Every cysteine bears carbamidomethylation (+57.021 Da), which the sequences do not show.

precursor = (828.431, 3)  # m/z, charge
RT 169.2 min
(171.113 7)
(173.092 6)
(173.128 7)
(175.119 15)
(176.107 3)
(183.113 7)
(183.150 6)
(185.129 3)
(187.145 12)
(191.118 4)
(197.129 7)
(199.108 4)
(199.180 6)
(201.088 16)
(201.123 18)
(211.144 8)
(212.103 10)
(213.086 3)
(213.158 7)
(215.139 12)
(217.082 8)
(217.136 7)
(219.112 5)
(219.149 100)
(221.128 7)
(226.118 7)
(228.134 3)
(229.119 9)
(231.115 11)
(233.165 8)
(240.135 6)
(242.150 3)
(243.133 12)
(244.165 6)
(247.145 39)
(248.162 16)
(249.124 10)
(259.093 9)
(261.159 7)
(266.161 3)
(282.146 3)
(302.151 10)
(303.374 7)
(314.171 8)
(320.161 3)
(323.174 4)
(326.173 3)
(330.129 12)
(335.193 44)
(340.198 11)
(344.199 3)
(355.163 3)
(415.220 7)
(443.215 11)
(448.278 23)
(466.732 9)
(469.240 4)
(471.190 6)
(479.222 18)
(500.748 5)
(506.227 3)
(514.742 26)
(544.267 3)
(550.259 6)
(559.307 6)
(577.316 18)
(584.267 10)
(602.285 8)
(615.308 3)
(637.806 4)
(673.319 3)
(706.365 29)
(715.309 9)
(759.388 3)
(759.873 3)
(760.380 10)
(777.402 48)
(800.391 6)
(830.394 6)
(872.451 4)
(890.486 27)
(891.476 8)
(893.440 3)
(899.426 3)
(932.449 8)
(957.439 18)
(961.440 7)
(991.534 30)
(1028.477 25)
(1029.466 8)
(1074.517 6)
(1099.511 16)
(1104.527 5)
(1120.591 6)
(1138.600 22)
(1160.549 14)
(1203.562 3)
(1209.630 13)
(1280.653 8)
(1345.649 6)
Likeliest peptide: VFPNKEDMLEAAFTLAEEISTK
Match confidence: firm, 99%
Modifications: none; Chemical formula: C111H175N25O37S; Intensity explained: 69%; Protein: Enoyl-CoA hydratase 1 (ECH1, A0ABI8AAK7); Position in protein: 238-259; Organism: Felis catus; Observed mass: 2482.271 Da; Stretches of unproven order: V1-F2, N4-D7, T21-K22
Fragment annotation: internal EA-CO at 173.092; internal IS-CO at 173.128; internal IS-H2O at 183.113; internal LA at 185.129; internal TL-CO at 187.145; internal AF-CO at 191.118; internal TL-H2O at 197.129; internal EA at 201.088; internal IS at 201.123; internal PN at 212.103; internal TL at 215.139; internal AF at 219.112; a2 at 219.149; internal FT-CO at 221.128; internal FT-H2O at 231.115; internal LE at 243.133; b2 at 247.145; y2 at 248.162; internal FT at 249.124; internal EE at 259.093; internal AFT-H2O at 302.151; internal LEA at 314.171; internal AFT at 320.161; internal AEE at 330.129; y3 at 335.193; internal PNK at 340.198; b3 at 344.199; internal TLAE at 415.220; internal LAEE at 443.215; y4 at 448.278; internal PNKE at 469.240; y5-H2O at 559.307; y5 at 577.316; internal PNKED at 584.267; b10++ at 602.285; b11++ at 637.806; b12++ at 673.319; y6 at 706.365; internal PNKEDM at 715.309; y7-H2O at 759.388; y7-NH3 at 760.380; y7 at 777.402; b7 at 830.394; y8 at 890.486; b8 at 961.440; y9 at 991.534; b9 at 1074.517; y10-H2O at 1120.591; y10 at 1138.600; b21-NH3++ at 1160.549; b10 at 1203.562; y11 at 1209.630; y12 at 1280.653; b12 at 1345.649

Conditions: Organism of origin: Felis catus. Resource study building a PeptideAtlas of the domestic cat proteome from immortalized feline cell lines, several tissues and serum using DDA proteomics. Tissues come from a single healthy cat, acquired as technical replicate runs; the aim is identification coverage, not comparison between groups. Tissue homogenized in 8 M urea, reduced (TCEP), alkylated (iodoacetamide), trypsin digested, C18 cleaned; nanoLC DDA on Q Exactive HF, mostly 4 h gradients, three replicate runs per tissue. Experimental condition: material: brain tissue; health: healthy. The proteins had been digested by trypsin. The fragmentation method was HCD, and the measurements were made on Q Exactive HF.